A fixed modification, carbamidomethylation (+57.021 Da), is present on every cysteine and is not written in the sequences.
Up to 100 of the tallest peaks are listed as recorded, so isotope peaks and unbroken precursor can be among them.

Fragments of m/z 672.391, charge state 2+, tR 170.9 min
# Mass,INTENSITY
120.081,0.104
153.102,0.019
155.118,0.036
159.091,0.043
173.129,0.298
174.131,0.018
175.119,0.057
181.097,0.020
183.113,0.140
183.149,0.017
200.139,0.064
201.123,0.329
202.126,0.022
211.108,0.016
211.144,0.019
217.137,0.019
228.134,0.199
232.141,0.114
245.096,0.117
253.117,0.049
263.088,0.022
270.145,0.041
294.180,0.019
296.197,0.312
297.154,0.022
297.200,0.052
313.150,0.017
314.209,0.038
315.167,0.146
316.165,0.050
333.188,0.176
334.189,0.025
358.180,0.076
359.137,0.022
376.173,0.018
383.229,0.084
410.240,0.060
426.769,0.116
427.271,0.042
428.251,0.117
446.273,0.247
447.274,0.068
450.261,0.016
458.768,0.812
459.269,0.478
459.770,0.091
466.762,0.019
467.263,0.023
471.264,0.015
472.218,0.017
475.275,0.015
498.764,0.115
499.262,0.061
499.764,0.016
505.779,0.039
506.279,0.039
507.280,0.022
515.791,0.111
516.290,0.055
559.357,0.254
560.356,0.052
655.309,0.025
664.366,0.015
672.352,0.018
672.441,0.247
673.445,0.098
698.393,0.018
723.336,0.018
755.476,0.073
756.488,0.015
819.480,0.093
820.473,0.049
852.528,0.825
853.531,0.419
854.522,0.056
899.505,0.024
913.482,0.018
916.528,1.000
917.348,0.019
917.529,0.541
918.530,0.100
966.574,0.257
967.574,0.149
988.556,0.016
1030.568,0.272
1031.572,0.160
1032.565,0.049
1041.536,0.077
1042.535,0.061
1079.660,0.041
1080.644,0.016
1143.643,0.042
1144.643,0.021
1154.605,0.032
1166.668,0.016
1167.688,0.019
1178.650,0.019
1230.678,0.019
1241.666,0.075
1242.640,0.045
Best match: LSINPM[Oxidation]LLLTGR
Estimated confidence: firm
Molecular formula: C59H106N16O17S
Bond coverage: 10 of 11
Measured neutral mass: 1342.767 Da
Order not fixed by the main ion series: M6-L7
Peaks accounted for: 916.528: y8 | 852.528: y8-CH4SO | 458.768: y8 2+ | 917.529: y8 iso1 | 459.269: y8 2+ iso1 | 853.531: y8-CH4SO iso1 | 201.123: b2 | 296.197: b3-H2O | 173.129: a2 | 1030.568: y9 | 966.574: y9-CH4SO | 559.357: y5 | 446.273: y4 | 228.134: IN internal | 333.188: y3 | 1031.572: y9 iso1 | 967.574: y9-CH4SO iso1 | 315.167: SIN internal | 183.113: b2-H2O | 245.096: PM[Oxidation] internal | 428.251: b4 | 426.769: y8-CH4SO 2+ | 232.141: y2 | 515.791: y9 2+ | 918.530: y8 iso2 | 819.480: y7 | 459.770: y8 2+ iso2 | 358.180: PM[Oxidation]L internal | 755.476: y7-CH4SO | 447.274: y4 iso1 | 200.139: IN-CO internal | 410.240: y7 2+ | 175.119: y1 | 516.290: y9 2+ iso1 | 560.356: y5 iso1 | 297.200: b3-H2O iso1 | 316.165: y3-NH3 | 427.271: y8-CH4SO 2+ iso1 | 1143.643: y10 | 1079.660: y10-CH4SO | 314.209: b3 | 655.309: b6-NH3 | 334.189: y3 iso1 | 899.505: y8-NH3 | 202.126: b2 iso1 | 359.137: NPM[Oxidation] internal | 297.154: SIN-H2O internal | 1144.643: y10 iso1 | 1230.678: y11 | 174.131: a2 iso1 | 450.261: y8-NH3 2+ | 471.264: PM[Oxidation]LL internal

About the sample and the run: The sample material stems from Homo sapiens. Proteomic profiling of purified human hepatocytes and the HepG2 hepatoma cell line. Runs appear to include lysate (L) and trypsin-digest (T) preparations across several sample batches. Conditions of this sample: method: Q Exactive, LC-MS/MS. The data were collected using HCD fragmentation.